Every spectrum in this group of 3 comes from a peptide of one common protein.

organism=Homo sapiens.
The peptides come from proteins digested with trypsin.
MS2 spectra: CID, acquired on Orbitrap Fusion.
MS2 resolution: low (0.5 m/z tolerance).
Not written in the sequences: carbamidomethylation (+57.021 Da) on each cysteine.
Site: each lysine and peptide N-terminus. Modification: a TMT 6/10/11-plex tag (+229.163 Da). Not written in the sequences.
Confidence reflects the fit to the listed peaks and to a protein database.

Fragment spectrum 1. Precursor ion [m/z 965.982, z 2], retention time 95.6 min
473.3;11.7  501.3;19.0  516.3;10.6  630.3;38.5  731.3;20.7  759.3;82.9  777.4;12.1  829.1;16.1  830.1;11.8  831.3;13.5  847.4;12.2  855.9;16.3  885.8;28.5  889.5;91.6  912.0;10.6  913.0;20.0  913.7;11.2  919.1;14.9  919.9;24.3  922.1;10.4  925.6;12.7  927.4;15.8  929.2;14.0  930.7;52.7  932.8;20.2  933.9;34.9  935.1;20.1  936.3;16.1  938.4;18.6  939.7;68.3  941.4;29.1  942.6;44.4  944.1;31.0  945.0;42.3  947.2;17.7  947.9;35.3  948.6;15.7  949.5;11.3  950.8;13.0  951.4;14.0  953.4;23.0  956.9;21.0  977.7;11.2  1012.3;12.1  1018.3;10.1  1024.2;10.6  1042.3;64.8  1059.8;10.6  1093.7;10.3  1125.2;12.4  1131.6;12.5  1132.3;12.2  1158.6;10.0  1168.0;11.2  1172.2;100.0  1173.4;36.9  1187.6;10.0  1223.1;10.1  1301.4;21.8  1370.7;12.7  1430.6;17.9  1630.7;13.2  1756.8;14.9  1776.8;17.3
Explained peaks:
y4	516.3
y7	889.5
y8	1018.3
y10	1172.2
y11	1301.4
y12	1430.6
y14	1630.7
b3	501.3
b4	630.3
b5	759.3
b8	1042.3
b14	1756.8
a3	473.3
a5	731.3
parent-H2O^2	956.9
y10 iso1	1173.4
Suggested sequence: AAEEEPGEPFEIVER (secure, 99%)

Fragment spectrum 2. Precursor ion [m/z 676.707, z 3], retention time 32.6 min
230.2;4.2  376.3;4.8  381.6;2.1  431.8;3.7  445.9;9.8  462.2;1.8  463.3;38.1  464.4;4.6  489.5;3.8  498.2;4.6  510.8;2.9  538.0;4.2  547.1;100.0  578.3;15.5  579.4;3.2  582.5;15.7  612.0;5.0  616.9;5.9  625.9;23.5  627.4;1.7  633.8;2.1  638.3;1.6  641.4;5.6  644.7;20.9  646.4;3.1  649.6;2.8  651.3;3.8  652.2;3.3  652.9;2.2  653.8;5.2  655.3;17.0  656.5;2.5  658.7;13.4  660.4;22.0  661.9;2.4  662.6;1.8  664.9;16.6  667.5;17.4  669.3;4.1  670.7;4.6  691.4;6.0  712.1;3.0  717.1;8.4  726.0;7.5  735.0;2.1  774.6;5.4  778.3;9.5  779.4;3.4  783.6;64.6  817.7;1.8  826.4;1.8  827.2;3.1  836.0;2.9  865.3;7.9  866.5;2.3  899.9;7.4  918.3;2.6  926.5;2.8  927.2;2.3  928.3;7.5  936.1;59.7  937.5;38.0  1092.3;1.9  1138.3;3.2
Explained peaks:
y1	376.3
y2	463.3
y3	578.3
y4	691.4
y5	778.3
y6	865.3
b4^2	445.9
b6^2	547.1
b7^2	582.5
b8^2	625.9
b10^2	726.0
b11^2	783.6
b9-H2O^2	660.4
b10-H2O^2	717.1
a2	646.4
y2 iso1	464.4
y3 iso1	579.4
y5 iso1	779.4
y6 iso1	866.5
Suggested sequence: SKSESDASSLDSK (secure, 99%)

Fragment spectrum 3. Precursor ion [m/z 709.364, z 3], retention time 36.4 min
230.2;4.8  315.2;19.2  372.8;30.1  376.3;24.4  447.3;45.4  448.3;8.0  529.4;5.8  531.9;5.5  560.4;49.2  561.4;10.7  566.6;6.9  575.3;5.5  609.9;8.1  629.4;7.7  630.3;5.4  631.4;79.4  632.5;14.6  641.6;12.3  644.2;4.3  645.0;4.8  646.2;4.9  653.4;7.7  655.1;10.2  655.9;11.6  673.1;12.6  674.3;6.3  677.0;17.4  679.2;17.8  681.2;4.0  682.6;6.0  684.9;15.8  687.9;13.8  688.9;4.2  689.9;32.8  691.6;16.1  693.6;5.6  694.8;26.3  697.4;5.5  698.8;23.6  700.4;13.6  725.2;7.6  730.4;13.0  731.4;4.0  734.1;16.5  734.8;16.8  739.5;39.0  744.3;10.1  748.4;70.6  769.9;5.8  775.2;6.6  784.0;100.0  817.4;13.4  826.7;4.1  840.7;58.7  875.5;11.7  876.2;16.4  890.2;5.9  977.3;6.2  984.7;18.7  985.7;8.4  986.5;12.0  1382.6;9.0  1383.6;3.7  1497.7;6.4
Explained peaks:
y1	376.3
y2	447.3
y3	560.4
y4	631.4
y5	730.4
y6	817.4
y11	1382.6
y12	1497.7
b3	629.4
b3^2	315.2
b4	744.3
b4^2	372.8
b7^2	531.9
b8^2	575.3
b9^2	655.1
b10^2	698.8
b11^2	748.4
b12^2	784.0
b13^2	840.7
b14^2	876.2
b9-H2O^2	646.2
b10-H2O^2	689.9
b11-H2O^2	739.5
y2 iso1	448.3
y4 iso1	632.5
y5 iso1	731.4
y11 iso1	1383.6
Suggested sequence: RQDDCTGSCSVALAK (secure, 99%)

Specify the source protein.
Ankyrin-2 (ANK2, Q01484).